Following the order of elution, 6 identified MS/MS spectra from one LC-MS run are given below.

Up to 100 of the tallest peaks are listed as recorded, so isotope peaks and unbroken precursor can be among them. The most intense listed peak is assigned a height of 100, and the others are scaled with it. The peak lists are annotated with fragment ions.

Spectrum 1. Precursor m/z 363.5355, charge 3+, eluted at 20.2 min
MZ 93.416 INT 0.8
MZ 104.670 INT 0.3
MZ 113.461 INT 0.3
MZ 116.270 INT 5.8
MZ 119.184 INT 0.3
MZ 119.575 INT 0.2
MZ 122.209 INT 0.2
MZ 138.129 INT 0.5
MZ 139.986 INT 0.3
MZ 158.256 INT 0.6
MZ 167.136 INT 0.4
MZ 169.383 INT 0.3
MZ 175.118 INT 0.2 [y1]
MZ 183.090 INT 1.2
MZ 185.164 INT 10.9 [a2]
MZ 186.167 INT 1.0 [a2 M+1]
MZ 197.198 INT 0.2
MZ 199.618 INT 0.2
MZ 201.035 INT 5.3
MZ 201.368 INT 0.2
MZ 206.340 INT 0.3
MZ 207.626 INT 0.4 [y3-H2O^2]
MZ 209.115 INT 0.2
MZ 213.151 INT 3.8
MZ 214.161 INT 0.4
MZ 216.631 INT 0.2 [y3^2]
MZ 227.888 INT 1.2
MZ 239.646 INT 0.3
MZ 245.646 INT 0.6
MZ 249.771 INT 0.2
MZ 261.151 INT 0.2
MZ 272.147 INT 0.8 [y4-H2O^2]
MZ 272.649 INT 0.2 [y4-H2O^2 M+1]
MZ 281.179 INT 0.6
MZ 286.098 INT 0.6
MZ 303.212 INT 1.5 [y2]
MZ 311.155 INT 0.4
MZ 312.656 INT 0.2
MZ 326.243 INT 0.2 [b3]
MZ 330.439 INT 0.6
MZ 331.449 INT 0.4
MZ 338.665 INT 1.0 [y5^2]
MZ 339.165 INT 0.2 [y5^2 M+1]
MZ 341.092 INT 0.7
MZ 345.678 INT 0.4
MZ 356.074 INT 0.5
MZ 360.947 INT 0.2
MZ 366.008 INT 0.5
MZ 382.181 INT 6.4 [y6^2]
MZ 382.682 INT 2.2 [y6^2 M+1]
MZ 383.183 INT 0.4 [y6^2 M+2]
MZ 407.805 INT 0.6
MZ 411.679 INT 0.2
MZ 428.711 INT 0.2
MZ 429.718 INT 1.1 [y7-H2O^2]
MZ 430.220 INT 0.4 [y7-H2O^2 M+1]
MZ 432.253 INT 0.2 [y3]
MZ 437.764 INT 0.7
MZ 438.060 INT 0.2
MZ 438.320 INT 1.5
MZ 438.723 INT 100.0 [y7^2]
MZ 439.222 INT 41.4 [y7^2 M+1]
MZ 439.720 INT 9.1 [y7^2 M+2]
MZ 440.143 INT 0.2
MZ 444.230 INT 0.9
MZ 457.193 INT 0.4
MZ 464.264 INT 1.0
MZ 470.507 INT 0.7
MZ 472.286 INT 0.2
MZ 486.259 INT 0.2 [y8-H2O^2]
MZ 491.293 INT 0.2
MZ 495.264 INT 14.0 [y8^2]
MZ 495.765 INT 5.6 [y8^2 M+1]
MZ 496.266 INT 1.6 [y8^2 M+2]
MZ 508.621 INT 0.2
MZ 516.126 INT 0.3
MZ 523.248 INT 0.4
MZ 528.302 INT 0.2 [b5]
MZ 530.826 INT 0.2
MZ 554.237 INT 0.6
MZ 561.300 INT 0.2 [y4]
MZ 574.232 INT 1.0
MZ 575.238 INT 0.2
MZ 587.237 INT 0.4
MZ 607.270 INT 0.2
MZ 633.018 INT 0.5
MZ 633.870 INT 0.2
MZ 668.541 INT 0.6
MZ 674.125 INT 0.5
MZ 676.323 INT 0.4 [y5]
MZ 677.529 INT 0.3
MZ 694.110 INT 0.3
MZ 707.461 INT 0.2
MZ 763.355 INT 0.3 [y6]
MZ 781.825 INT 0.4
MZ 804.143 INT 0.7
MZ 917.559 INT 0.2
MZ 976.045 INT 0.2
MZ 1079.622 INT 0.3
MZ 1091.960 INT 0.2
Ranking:
- VLISDEEKR - high
Residues the ladder does not order: none

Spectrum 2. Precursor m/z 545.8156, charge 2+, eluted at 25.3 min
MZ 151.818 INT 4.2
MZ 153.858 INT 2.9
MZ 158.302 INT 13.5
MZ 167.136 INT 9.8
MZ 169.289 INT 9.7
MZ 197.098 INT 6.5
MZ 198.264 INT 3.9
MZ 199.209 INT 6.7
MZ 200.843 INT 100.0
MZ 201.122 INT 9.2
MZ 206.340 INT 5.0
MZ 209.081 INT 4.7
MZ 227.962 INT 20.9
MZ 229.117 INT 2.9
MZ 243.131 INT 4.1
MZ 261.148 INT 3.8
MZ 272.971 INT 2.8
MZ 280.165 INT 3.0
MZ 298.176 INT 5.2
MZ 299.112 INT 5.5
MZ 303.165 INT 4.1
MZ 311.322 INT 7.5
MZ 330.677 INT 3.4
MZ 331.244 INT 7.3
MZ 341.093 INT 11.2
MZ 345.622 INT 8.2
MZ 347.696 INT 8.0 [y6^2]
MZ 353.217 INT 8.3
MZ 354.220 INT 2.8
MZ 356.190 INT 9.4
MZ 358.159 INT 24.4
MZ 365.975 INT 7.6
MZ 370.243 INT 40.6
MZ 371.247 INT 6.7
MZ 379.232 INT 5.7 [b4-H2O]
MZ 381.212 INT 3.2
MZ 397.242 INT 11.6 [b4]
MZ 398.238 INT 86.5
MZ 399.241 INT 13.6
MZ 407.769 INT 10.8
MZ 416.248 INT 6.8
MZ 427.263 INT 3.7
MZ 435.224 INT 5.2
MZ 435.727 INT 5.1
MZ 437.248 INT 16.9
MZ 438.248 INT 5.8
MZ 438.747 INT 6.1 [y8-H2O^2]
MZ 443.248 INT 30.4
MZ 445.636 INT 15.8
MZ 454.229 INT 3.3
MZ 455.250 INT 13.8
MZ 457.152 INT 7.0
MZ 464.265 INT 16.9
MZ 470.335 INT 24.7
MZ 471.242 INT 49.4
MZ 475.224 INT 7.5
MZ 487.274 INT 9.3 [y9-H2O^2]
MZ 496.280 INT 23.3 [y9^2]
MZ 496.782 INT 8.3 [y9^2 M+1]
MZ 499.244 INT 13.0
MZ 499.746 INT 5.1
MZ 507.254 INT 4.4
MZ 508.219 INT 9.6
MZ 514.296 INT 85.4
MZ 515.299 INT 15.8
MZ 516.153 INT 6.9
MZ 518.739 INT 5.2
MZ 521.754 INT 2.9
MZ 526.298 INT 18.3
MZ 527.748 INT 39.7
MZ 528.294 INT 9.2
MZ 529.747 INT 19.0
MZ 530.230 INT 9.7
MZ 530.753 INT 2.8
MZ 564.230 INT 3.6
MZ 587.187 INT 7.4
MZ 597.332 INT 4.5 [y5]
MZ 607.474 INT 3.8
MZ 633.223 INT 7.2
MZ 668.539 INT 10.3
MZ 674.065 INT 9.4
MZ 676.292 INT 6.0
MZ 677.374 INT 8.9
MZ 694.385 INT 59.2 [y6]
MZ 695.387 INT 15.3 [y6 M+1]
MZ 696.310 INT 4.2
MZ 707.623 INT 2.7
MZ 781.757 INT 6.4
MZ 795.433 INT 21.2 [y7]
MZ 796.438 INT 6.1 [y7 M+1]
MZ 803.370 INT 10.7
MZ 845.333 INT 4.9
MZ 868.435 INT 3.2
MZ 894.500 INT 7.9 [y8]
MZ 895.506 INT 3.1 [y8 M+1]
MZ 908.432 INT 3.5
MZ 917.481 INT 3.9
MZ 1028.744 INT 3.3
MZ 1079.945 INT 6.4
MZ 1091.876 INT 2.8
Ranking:
- VPVTPPPVER - fairly high
Taxon: Bombyx mori | Residues the ladder does not order: P6-R10

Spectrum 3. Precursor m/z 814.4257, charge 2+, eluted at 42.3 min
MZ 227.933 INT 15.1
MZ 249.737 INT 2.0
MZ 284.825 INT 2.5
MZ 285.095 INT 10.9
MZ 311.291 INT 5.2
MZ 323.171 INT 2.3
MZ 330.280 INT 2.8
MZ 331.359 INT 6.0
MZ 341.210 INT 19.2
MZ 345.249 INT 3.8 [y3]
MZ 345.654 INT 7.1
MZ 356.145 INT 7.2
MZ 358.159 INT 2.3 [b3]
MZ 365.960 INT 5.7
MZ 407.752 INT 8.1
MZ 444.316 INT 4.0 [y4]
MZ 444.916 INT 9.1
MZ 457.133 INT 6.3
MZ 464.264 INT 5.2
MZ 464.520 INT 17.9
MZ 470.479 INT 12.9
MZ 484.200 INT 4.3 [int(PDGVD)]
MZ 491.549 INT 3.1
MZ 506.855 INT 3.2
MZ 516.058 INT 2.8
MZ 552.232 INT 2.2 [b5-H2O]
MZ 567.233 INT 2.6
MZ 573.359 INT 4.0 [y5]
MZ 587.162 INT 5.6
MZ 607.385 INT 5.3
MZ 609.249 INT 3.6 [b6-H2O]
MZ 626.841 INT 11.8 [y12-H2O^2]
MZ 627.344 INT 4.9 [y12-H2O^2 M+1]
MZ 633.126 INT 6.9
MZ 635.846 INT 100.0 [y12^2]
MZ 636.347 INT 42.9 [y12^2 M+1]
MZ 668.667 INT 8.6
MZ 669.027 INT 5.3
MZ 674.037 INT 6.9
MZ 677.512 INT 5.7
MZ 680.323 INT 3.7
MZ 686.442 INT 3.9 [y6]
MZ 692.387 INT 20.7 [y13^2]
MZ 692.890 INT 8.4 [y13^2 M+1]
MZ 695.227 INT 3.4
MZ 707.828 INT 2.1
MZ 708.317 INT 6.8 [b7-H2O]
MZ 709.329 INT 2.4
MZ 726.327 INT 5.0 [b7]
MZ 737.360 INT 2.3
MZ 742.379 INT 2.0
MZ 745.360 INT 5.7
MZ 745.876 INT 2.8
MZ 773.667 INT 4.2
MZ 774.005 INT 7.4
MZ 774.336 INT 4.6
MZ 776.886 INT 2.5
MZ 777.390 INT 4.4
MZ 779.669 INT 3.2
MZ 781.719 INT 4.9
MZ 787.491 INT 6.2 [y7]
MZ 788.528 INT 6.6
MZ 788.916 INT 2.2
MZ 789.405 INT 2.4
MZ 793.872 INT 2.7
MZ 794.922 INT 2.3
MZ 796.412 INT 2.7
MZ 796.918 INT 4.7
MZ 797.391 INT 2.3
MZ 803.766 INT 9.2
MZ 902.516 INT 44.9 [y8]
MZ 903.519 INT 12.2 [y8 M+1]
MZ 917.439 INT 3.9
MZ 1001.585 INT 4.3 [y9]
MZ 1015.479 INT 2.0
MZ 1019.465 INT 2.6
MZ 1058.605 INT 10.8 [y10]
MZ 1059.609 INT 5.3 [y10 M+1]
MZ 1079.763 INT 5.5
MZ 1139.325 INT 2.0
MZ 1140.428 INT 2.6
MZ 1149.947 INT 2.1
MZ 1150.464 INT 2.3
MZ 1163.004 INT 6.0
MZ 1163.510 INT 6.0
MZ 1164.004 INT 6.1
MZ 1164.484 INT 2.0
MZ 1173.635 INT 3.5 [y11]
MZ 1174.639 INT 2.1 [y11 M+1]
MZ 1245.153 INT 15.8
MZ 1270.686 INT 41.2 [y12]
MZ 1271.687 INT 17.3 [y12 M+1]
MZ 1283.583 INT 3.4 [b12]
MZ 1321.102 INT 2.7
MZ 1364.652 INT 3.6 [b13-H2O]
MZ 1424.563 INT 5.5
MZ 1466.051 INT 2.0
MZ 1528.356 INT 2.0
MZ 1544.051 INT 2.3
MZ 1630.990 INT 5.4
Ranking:
- EDLPDGVDTLEVVVK - high
Taxon: Bombyx mori | Residues the ladder does not order: E1-D2, V13-K15

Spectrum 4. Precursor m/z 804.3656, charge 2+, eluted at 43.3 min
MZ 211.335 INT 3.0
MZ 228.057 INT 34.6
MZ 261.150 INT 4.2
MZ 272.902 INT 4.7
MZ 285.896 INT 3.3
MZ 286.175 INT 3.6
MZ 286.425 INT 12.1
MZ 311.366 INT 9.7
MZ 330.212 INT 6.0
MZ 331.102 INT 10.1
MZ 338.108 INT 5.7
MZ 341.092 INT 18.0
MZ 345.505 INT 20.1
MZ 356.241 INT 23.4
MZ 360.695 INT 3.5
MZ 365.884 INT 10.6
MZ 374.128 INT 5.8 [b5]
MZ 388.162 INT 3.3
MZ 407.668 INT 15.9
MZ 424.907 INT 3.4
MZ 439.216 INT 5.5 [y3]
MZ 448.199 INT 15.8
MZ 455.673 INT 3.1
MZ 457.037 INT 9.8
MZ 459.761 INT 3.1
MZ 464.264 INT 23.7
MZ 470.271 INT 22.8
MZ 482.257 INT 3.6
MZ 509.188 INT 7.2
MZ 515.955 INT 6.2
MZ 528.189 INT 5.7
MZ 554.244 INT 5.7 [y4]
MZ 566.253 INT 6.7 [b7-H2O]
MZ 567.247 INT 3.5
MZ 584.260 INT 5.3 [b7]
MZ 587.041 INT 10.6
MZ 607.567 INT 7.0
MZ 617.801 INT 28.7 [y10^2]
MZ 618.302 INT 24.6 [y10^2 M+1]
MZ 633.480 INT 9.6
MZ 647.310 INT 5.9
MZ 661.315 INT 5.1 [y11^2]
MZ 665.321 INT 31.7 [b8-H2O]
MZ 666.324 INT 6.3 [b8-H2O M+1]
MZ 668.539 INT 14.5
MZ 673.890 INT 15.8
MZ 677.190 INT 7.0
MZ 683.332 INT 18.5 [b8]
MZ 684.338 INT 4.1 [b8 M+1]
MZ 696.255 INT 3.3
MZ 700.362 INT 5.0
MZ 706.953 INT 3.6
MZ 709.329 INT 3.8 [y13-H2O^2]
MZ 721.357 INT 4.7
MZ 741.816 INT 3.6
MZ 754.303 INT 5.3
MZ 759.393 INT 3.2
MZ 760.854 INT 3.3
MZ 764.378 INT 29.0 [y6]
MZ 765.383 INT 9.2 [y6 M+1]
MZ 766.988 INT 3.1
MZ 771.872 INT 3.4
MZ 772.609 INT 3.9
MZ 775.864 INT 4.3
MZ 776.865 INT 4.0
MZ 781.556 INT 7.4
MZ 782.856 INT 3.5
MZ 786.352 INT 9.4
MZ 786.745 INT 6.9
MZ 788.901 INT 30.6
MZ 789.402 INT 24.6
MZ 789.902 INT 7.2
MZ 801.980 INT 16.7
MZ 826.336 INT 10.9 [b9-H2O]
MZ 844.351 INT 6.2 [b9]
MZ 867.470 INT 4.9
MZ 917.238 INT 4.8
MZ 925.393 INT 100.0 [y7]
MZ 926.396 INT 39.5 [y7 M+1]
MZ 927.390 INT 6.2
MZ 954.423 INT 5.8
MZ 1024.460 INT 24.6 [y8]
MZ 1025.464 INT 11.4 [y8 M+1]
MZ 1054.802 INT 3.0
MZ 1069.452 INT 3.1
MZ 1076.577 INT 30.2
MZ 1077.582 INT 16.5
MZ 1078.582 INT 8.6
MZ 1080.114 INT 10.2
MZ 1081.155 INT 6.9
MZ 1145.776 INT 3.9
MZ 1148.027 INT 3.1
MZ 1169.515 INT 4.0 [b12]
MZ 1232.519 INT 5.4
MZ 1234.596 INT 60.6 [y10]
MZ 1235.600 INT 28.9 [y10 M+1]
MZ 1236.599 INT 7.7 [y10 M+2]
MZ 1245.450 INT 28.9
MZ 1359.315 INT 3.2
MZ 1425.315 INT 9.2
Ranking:
- GDGGSPLVC[+58.0055]PIDYEK - fairly high
Taxon: Bombyx mori

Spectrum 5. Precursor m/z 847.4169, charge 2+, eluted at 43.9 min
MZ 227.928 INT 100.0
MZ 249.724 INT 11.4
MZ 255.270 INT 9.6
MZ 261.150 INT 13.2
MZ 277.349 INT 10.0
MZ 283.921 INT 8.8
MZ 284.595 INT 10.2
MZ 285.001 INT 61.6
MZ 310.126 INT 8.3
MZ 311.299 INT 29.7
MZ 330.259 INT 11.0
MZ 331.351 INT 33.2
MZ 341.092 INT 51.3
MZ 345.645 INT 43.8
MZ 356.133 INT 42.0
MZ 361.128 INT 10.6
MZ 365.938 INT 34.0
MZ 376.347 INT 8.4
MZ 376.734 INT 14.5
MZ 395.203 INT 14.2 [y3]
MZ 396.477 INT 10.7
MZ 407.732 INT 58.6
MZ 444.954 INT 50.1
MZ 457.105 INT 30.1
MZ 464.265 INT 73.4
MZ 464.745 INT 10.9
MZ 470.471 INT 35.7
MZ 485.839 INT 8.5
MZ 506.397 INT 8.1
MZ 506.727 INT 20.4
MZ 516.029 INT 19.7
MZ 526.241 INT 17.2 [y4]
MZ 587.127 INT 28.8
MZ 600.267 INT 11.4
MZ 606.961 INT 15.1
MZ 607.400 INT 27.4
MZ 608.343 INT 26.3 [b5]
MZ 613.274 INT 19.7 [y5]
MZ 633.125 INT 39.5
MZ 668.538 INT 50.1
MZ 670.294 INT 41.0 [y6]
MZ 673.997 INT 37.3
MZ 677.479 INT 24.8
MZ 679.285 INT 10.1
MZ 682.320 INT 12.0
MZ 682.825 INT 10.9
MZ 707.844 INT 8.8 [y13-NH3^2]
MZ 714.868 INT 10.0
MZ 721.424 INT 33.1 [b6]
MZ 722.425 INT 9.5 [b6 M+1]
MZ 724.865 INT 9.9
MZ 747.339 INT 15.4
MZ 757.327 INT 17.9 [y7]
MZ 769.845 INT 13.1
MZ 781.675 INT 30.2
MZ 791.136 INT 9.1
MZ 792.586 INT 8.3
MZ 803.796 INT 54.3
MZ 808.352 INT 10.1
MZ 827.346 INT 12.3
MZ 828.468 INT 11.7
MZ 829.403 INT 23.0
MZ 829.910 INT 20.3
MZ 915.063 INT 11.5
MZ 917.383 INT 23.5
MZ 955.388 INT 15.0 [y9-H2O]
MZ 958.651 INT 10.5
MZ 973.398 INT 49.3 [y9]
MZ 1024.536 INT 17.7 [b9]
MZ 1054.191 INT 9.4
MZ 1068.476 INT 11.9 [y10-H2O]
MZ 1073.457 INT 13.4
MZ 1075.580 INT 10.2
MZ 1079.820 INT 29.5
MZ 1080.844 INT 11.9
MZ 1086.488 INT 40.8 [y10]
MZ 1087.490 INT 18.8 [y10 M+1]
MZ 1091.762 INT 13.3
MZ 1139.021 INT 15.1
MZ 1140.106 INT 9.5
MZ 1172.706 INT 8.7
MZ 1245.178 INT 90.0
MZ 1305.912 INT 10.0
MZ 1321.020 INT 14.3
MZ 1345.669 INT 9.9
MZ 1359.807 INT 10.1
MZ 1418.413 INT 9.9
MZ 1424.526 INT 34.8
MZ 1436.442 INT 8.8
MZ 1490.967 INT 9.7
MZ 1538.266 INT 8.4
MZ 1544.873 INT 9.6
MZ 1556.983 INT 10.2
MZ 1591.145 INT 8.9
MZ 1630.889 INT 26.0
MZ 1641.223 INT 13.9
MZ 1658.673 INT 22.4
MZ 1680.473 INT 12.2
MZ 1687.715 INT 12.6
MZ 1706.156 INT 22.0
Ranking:
- YVVFVLDTSGSMYGR - fairly high
Residues the ladder does not order: Y1-V5, D7-T8, Y13-R15

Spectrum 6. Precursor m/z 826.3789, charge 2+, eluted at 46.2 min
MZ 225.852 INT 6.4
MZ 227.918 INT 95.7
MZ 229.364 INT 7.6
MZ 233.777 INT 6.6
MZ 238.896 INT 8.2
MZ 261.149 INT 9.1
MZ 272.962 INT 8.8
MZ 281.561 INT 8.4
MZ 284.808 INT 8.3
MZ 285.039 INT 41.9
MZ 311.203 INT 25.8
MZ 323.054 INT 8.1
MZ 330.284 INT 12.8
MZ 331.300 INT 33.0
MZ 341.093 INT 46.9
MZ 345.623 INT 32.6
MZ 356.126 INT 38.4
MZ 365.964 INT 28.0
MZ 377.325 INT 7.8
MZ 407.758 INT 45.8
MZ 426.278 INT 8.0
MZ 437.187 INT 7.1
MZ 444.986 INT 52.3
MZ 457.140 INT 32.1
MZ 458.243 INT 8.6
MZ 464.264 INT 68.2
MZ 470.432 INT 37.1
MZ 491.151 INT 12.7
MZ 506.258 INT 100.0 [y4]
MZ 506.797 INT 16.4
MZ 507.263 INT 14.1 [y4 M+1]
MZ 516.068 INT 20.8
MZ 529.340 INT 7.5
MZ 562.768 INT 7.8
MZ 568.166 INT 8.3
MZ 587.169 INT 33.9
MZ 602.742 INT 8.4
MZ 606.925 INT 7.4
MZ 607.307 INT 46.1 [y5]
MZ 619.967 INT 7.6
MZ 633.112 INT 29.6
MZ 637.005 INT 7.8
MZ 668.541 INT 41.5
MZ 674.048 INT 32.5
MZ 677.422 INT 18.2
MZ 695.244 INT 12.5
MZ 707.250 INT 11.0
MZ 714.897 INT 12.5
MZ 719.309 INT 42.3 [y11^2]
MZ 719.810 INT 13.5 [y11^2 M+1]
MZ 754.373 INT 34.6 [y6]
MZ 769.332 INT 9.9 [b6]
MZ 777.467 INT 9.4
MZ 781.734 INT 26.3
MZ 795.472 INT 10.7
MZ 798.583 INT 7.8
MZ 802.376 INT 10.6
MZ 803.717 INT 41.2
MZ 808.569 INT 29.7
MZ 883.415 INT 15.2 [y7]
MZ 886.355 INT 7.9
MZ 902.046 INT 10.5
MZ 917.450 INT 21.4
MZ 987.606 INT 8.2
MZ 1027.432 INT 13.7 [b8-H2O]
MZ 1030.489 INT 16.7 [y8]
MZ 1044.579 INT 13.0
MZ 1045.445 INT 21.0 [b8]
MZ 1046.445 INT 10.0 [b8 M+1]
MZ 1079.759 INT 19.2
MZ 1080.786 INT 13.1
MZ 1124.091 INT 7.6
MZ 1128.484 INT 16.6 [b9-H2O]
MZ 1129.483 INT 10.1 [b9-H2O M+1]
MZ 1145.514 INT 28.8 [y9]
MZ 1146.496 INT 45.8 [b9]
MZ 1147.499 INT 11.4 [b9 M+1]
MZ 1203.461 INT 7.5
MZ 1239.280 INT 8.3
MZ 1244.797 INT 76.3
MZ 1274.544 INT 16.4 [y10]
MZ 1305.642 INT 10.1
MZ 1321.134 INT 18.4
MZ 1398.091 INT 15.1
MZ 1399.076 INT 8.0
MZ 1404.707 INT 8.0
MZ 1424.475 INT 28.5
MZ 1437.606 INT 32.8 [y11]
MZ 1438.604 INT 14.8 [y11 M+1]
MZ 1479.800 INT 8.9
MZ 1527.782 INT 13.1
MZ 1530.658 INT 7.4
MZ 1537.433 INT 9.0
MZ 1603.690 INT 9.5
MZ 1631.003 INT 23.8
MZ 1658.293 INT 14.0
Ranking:
- TLYEDFEFTPFDK - high
Taxon: Bombyx mori | Residues the ladder does not order: T1-L2, P10-K13

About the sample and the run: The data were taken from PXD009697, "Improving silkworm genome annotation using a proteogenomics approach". Organism: Bombyx mori. Protein cleavage by trypsin. Data were collected on LTQ Orbitrap.